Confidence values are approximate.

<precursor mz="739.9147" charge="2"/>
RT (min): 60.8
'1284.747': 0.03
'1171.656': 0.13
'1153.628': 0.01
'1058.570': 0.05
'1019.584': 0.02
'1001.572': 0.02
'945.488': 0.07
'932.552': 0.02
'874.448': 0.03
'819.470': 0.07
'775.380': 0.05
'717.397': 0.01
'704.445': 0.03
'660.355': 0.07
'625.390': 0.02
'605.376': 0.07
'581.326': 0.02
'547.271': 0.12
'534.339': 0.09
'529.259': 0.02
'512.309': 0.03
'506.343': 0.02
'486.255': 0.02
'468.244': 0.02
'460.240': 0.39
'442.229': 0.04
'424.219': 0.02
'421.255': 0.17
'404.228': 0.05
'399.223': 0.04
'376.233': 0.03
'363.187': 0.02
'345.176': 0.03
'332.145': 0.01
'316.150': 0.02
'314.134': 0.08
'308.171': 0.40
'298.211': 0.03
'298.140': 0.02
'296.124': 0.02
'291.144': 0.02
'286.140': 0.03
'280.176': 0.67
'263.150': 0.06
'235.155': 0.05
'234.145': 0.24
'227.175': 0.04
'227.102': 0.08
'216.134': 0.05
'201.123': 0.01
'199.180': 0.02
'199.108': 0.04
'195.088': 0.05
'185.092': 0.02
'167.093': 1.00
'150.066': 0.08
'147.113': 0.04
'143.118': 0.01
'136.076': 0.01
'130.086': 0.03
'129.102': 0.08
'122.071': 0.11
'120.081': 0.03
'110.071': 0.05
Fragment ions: 147.113 -> y1, 234.145 -> y2, 363.187 -> y3, 460.240 -> y4, 547.271 -> y5, 660.355 -> y6, 775.380 -> y7, 874.448 -> y8, 945.488 -> y9, 1058.570 -> y10, 1171.656 -> y11, 1284.747 -> y12, 308.171 -> b2, 421.255 -> b3, 534.339 -> b4, 605.376 -> b5, 704.445 -> b6, 819.470 -> b7, 932.552 -> b8, 1019.584 -> b9, 129.102 -> y1-H2O, 130.086 -> y1-NH3, 216.134 -> y2-H2O, 345.176 -> y3-H2O, 442.229 -> y4-H2O, 529.259 -> y5-H2O, 1001.572 -> b9-H2O, 167.093 -> a1, 280.176 -> a2, 506.343 -> a4, 185.092 -> SP internal, 199.108 -> PE-CO internal, 199.180 -> IL-CO internal, 201.123 -> LS internal, 227.102 -> PE internal, 227.175 -> IL internal, 286.140 -> AVD internal, 296.124 -> SPE-H2O internal, 298.140 -> DLS-H2O internal, 298.211 -> LIA internal, 314.134 -> SPE internal, 316.150 -> DLS internal, 399.223 -> IAVD internal, 110.071 -> imm. H
Match: H(+57.02)ILIAVDLSPESK
Confidence: 50%
Other candidates: (+57.02)-HILIAVDLSPESK - 40%
Same sequence; the site is what is uncertain.
Source protein: Universal stress protein A (uspA, P0AED2)
Residues: 5-17
Organism: Escherichia coli
Observed mass: 1477.815 Da

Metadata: Organism: Escherichia coli. Proteolysis was carried out with trypsin. The peptide ions were fragmented by HCD; the mass spectrometer was Q Exactive.